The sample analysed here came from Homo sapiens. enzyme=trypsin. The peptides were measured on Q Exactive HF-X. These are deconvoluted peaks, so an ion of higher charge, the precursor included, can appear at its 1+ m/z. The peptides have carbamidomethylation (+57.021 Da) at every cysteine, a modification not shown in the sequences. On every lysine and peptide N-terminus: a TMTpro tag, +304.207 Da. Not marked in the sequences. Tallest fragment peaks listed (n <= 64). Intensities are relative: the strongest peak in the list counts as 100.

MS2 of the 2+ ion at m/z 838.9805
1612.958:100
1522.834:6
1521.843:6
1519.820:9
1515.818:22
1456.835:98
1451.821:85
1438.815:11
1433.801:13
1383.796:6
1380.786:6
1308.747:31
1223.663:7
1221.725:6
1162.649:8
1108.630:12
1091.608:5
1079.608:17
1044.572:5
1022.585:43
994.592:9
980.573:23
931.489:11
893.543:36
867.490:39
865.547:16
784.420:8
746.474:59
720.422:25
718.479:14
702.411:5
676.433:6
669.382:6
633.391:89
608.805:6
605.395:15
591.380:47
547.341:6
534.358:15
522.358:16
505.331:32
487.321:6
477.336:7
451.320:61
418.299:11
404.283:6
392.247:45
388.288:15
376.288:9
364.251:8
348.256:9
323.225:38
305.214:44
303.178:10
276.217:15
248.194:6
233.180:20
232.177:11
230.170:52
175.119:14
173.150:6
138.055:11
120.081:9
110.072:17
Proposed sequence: SLQLFEGM[Oxidation]K 99%
Mods: oxidation on M8
Elemental formula: C63[13C]14H127N13[15N]4O21S
Monoisotopic mass: 1675.9464 Da
Precursor error: +0.0 ppm
Intensity explained: 50%
From protein: Branched-chain-amino-acid aminotransferase, mitochondrial (BCAT2, O15382)
Neutral mass: 1675.946 Da
Termini: one end was not made by the enzyme
Residues whose order the peaks leave open: none
Fragment assignments: F immonium = 120.081, cleaved tag = 305.214, a1 = 364.251, b1 = 392.247, y1 = 451.320, a2 = 477.336, b2-H2O = 487.321, b2 = 505.331, y2-CH4SO = 534.358, y3-CH4SO = 591.380, a3 = 605.395, b3 = 633.391, a4 = 718.479, y4-CH4SO = 720.422, b4 = 746.474, y4 = 784.420, a5 = 865.547, y5-CH4SO = 867.490, b5 = 893.543, y5 = 931.489, y6-CH4SO = 980.573, a6 = 994.592, b6 = 1022.585, y6 = 1044.572, b7 = 1079.608, y7-CH4SO = 1108.630, b8-CH4SO = 1162.649, y8-CH4SO = 1221.725